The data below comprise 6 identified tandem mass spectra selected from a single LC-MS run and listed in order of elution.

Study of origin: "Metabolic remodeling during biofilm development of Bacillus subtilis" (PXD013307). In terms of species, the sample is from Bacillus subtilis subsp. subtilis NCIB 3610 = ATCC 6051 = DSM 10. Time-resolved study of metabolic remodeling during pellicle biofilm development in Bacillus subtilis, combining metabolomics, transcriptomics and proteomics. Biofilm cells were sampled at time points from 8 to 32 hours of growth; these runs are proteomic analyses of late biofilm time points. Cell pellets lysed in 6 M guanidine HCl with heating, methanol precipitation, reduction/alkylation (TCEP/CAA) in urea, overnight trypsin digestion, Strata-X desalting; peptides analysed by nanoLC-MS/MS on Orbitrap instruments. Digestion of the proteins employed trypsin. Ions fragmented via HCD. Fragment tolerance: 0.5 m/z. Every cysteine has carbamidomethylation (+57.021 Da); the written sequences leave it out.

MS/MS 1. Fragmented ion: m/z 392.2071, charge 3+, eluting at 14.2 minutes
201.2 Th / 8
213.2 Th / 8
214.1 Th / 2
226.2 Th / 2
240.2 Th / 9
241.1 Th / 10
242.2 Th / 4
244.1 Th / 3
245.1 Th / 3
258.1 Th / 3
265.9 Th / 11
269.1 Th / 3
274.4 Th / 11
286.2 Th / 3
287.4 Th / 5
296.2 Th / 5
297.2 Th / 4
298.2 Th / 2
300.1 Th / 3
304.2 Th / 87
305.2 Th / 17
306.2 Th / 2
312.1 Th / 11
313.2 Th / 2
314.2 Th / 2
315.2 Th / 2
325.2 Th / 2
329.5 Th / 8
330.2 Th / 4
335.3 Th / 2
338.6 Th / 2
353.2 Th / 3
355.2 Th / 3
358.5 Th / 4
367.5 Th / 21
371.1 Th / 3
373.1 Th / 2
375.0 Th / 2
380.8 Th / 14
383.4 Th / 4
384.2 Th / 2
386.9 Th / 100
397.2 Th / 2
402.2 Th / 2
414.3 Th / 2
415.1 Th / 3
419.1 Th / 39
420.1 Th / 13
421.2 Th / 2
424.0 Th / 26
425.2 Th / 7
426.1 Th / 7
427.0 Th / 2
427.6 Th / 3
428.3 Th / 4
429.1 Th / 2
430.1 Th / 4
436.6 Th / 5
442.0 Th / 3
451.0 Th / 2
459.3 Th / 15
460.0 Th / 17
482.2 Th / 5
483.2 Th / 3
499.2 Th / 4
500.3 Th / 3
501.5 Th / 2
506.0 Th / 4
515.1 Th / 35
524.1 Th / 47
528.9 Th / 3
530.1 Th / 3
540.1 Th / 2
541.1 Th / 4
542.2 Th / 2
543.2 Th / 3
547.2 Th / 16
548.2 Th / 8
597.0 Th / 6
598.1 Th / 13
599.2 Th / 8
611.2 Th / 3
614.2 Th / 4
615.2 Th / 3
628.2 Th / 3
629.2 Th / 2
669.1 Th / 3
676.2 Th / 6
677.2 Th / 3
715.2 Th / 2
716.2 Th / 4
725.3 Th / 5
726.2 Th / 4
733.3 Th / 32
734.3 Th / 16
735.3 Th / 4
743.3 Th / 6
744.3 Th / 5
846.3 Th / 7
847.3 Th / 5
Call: KEALGEKDER
P(correct): 0.99
Runners-up: none in contention
Bonds covered: 8 of 9
Source protein: Zinc chaperone YciC (yciC, P94400)
Matched peaks:
240.2: b2-H2O
241.1: b2-NH3 or b5-H2O++
258.1: b2
274.4: y4++
304.2: y2
312.1: b3-NH3
367.5: y6++
419.1: y3
420.1: y3 isotope
424.0: y7++
459.3: y8++
499.2: b5
524.1: y9++
547.2: y4
676.2: y5
677.2: y5 isotope
733.3: y6
734.3: y6 isotope

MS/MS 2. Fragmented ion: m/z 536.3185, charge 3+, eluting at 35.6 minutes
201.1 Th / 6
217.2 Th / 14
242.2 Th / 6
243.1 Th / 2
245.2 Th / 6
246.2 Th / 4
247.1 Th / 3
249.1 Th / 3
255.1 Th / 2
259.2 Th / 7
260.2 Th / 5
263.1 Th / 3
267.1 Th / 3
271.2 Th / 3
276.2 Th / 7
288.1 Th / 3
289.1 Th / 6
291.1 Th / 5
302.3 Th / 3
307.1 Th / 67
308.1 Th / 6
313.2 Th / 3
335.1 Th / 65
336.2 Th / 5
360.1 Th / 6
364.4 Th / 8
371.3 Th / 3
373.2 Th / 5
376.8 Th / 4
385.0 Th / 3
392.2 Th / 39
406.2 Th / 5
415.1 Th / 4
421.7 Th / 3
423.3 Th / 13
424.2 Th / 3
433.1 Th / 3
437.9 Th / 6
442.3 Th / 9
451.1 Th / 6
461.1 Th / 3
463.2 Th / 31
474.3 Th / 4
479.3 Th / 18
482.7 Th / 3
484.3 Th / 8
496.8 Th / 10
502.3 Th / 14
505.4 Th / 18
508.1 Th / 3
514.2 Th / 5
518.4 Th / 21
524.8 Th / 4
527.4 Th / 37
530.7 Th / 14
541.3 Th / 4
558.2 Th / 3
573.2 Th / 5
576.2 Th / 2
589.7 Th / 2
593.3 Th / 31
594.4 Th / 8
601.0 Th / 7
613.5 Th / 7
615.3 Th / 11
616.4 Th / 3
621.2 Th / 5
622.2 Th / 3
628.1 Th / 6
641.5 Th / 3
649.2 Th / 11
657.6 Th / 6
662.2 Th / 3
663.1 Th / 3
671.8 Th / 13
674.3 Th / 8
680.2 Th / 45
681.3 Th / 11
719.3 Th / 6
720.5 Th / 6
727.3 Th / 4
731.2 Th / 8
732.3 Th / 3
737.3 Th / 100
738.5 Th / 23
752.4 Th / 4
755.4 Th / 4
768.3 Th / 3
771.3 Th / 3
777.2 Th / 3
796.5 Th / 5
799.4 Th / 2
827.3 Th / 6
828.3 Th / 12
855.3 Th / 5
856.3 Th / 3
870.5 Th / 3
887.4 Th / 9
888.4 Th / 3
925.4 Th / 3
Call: RTILENQHLTILR
P(correct): 0.90
Runners-up: none in contention
Bonds covered: 6 of 12
Source protein: Sporulation kinase E (kinE, O31661)
Matched peaks:
288.1: y2
307.1: b5++
371.3: b3
484.3: b4 or y4-H2O
496.8: b8++
502.3: y4
530.7: prec-H2O+++
615.3: y5
616.4: y5 isotope
727.3: b6

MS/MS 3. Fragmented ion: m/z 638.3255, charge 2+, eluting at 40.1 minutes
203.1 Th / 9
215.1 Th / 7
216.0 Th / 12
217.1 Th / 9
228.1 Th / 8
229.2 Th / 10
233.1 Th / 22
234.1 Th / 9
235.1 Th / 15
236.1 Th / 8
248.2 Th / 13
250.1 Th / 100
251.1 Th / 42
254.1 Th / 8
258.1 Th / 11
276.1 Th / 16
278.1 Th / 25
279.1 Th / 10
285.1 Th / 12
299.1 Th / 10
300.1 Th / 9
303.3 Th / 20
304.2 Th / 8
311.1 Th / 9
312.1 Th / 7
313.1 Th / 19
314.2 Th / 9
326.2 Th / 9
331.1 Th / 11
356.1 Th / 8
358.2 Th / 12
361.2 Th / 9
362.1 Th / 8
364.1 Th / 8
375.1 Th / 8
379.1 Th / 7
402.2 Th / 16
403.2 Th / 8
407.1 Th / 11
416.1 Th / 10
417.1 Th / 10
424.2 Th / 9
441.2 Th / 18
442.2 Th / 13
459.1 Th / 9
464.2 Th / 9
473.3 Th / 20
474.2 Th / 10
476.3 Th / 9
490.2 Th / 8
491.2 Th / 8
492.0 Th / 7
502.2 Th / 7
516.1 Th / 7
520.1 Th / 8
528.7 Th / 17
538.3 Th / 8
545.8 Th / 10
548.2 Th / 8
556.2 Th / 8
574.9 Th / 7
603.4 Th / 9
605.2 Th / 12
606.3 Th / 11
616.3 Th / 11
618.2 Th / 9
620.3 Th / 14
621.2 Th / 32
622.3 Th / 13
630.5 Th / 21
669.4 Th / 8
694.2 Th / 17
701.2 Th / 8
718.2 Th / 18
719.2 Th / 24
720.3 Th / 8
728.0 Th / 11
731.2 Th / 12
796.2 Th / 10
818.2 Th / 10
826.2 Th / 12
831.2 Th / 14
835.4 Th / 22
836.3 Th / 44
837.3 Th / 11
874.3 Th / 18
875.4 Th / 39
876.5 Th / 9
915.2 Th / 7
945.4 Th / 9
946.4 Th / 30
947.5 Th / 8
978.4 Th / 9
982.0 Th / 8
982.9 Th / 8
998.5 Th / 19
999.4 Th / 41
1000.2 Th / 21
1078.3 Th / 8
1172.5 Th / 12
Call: DSQAGVLDELTK
P(correct): 0.90
Runners-up: none in contention
Bonds covered: 9 of 11
Source protein: ESX secretion system protein YueB (yueB, O32101)
Matched peaks:
203.1: b2
248.2: y2
313.1: b3-H2O
331.1: b3
361.2: y3
402.2: b4
441.2: b5-H2O
459.1: b5
473.3: y9++ or y4-NH3
490.2: y4
605.2: y5
718.2: y6
874.3: y8
915.2: b9
945.4: y9

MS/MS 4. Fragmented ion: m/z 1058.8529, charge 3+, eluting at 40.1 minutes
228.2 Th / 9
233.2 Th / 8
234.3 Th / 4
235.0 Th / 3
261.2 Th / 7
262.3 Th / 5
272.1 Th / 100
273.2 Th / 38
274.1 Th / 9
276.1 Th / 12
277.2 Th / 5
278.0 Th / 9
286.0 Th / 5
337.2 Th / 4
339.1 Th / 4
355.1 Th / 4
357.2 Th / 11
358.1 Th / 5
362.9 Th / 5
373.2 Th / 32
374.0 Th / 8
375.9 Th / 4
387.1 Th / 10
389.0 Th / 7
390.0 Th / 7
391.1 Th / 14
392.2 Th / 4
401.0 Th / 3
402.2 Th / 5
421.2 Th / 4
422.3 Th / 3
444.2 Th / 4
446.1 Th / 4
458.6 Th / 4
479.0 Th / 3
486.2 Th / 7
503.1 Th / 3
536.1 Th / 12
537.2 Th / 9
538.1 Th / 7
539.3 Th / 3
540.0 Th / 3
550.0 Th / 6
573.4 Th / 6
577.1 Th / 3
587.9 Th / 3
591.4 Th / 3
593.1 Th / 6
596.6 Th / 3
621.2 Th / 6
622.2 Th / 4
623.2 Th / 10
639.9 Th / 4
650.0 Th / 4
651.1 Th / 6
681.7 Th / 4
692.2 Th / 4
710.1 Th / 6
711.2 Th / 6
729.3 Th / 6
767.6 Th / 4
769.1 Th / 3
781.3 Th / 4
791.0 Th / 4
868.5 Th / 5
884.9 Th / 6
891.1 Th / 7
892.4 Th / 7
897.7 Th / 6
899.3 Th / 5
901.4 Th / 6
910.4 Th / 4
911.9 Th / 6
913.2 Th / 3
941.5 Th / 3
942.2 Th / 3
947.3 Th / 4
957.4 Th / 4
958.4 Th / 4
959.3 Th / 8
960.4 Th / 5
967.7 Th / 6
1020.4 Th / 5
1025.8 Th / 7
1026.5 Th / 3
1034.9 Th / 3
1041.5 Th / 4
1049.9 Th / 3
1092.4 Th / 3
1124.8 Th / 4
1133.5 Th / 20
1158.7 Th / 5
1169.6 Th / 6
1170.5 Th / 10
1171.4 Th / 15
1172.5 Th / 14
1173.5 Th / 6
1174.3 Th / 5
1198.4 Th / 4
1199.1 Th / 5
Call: VKETYASMPEDERENAMLIVSAHSLPEK
P(correct): 0.99
Runners-up: none in contention
Bonds covered: 8 of 27
Source protein: Coproporphyrin III ferrochelatase (cpfC, P32396)
Matched peaks:
228.2: b2
276.1: y2
357.2: b3
373.2: y3
374.0: y3 isotope
391.1: y7++
486.2: y4
573.4: y5
781.3: y7
910.4: b8
1133.5: y20++

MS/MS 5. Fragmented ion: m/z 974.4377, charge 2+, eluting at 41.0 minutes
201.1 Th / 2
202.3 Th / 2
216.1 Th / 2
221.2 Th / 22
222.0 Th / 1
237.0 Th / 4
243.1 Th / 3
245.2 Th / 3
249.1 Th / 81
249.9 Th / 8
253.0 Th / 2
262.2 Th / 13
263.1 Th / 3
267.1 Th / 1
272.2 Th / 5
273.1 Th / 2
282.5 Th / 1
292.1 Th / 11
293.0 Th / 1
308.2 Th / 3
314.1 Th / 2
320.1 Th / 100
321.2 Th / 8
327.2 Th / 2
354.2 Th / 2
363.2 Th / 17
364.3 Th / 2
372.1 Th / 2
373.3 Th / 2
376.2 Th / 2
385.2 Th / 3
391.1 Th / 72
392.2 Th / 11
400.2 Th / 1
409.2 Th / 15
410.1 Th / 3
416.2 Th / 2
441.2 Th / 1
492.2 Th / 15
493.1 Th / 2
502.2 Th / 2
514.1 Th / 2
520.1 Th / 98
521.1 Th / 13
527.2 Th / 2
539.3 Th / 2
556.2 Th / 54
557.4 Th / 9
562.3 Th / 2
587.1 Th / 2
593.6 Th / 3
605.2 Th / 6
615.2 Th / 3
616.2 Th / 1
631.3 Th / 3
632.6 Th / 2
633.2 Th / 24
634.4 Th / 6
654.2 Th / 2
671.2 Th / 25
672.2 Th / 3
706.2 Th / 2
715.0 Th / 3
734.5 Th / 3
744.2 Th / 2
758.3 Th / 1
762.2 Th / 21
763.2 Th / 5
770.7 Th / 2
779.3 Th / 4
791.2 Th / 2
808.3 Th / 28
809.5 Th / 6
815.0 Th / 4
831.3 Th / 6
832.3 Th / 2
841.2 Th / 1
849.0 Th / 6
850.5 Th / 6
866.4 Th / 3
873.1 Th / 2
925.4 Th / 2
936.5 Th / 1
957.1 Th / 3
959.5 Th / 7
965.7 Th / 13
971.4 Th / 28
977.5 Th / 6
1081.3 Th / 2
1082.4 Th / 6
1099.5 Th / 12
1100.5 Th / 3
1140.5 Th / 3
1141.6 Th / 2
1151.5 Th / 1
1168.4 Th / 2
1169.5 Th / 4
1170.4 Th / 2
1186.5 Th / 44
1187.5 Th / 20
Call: [Gln->pyro-Glu]-QHAAELESQYHDFFSR
P(correct): 0.99
Runners-up: none in contention
Bonds covered: 13 of 15
Source protein: Uncharacterized protein YisT (yisT, O07939)
Matched peaks:
221.2: a2
249.1: b2
262.2: y2
292.1: a3
320.1: b3
363.2: a4
391.1: b4
409.2: y3
410.1: y3 isotope
492.2: a5
502.2: b5-H2O
520.1: b5
521.1: b5 isotope
539.3: y4-NH3
556.2: y4
557.4: y4 isotope
615.2: b6-H2O
633.2: b6
634.4: b6 isotope
671.2: y5
672.2: y5 isotope
715.0: y11++
744.2: b7-H2O
762.2: b7
763.2: b7 isotope
779.3: y12++
791.2: y6-NH3
808.3: y6
809.5: y6 isotope
815.0: y13++
831.3: b8-H2O
850.5: y14++
959.5: b9-H2O
965.7: prec-H2O++
971.4: y7
977.5: b9
1082.4: y8-NH3
1099.5: y8
1100.5: y8 isotope
1140.5: b10
1141.6: b10 isotope
1169.5: y9-NH3
1170.4: y9-NH3 isotope
1186.5: y9
1187.5: y9 isotope

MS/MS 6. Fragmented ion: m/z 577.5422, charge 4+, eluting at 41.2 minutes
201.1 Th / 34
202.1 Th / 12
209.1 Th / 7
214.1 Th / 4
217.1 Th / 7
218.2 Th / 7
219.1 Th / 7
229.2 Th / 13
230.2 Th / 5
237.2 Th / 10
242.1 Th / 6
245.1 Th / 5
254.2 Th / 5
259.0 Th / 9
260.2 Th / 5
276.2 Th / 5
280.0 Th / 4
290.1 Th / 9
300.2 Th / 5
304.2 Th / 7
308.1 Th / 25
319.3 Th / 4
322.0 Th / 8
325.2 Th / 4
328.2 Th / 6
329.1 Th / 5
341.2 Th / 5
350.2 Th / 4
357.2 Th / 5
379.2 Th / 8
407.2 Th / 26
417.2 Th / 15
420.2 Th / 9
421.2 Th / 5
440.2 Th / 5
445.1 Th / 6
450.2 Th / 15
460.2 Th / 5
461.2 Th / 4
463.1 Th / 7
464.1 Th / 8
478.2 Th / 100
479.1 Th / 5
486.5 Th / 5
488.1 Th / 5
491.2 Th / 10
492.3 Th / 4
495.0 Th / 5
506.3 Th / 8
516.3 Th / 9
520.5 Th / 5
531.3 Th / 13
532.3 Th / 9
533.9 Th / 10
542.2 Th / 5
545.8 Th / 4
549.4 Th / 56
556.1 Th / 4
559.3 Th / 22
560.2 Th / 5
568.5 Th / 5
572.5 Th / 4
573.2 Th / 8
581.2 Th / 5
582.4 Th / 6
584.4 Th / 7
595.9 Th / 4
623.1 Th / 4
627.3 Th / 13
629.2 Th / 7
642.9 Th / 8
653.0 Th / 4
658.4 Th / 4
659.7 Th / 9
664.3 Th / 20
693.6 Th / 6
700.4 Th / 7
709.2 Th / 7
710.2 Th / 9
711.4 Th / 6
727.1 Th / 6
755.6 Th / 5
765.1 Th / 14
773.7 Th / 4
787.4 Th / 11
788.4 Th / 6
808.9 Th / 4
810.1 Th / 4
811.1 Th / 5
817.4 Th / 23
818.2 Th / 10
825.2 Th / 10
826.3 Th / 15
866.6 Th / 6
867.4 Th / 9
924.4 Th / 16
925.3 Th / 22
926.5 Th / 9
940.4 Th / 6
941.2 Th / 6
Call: ADIQM[Oxidation]VSENIEHHSAIVLER
P(correct): 0.99
Runners-up: none in contention
Bonds covered: 10 of 19
Source protein: S-alkylcysteine N-acetyltransferase (snaA, O34350)
Matched peaks:
300.2: b3
304.2: y2
417.2: y3
516.3: y4
531.3: y9++
559.3: b10++
787.4: y7
788.4: y7 isotope
817.4: y14++
867.4: y15++
924.4: y8